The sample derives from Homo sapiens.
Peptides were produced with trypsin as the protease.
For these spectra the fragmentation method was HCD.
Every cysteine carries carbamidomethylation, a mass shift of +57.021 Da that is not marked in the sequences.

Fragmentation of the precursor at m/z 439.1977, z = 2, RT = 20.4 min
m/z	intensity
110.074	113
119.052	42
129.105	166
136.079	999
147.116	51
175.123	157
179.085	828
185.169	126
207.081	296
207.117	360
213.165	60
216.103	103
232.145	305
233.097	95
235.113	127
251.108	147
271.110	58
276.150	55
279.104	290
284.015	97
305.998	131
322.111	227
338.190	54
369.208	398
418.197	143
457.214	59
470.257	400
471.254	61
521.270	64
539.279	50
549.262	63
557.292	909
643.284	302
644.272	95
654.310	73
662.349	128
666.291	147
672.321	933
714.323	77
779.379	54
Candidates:
  (ac)-YDSTHGR: 60%
Peak identities:
110.074	113	H immonium
119.052	42	?
129.105	166	?
136.079	999	?
147.116	51	?
175.123	157	?
179.085	828	?
185.169	126	?
207.081	296	?
207.117	360	?
213.165	60	?
216.103	103	?
232.145	305	?
233.097	95	?
235.113	127	?
251.108	147	?
271.110	58	?
276.150	55	?
279.104	290	?
284.015	97	?
305.998	131	?
322.111	227	?
338.190	54	?
369.208	398	?
418.197	143	?
457.214	59	?
470.257	400	?
471.254	61	?
521.270	64	?
539.279	50	y5-H2O+
549.262	63	?
557.292	909	?
643.284	302	?
644.272	95	?
654.310	73	?
662.349	128	?
666.291	147	?
672.321	933	?
714.323	77	?
779.379	54	?